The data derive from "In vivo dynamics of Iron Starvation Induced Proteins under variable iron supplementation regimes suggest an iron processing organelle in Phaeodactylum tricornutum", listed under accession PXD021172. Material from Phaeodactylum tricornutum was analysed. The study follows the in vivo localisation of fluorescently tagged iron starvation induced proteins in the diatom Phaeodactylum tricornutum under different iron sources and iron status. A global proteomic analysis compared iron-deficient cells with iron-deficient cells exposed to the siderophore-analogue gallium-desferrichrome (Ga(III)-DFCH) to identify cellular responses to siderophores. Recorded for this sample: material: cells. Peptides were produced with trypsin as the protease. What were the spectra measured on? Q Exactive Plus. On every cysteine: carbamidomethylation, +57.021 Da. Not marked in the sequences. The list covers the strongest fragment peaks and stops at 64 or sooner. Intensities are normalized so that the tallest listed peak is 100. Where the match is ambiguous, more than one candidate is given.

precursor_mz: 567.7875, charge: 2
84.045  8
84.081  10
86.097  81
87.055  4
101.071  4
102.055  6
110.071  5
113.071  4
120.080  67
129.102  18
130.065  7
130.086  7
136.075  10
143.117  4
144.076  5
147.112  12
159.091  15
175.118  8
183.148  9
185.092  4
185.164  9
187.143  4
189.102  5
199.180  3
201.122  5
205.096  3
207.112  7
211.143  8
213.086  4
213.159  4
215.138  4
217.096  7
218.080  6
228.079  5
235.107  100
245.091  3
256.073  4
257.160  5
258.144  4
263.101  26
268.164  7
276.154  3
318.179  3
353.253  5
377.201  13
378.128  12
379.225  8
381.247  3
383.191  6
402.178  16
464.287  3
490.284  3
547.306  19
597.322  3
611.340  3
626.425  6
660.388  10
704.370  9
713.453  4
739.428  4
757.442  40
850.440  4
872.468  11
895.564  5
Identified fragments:
235.107	a2
86.097	immonium L/I
120.080	immonium F
757.442	y7
263.101	b2
547.306	y5
129.102	y1-18
377.201	y3
147.112	y1
378.128	b3
872.468	y8
660.388	y6
84.081	immonium K-17
183.148	int PL-28
211.143	int PL
379.225	y7^2
84.045	immonium E-18
268.164	int PLG
130.086	y1-17
383.191	int DPLG
102.055	immonium E
215.138	int LT
213.086	int DP
185.092	int DP-28
739.428	y7-18
258.144	y2-18
187.143	int LT-28
245.091	b2-18
381.247	int PLGL
276.154	y2
611.340	int PLGLTE
490.284	y4
Candidate: N[Deamidated]FDPLGLTEK (prob. 0.98)
Molecular formula: C51H79N11O18 | Calculated mass: 1133.5605 Da | Precursor error: -0.0 ppm | Explained intensity: 73% | Bonds covered: 8 of 9 | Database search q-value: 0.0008 | Protein match: Protein fucoxanthin chlorophyll a/c protein (Lhcr13, B7G502) | Residues: 58-67 | Observed mass: 1133.560 Da | Stretches of unproven order: N1-F2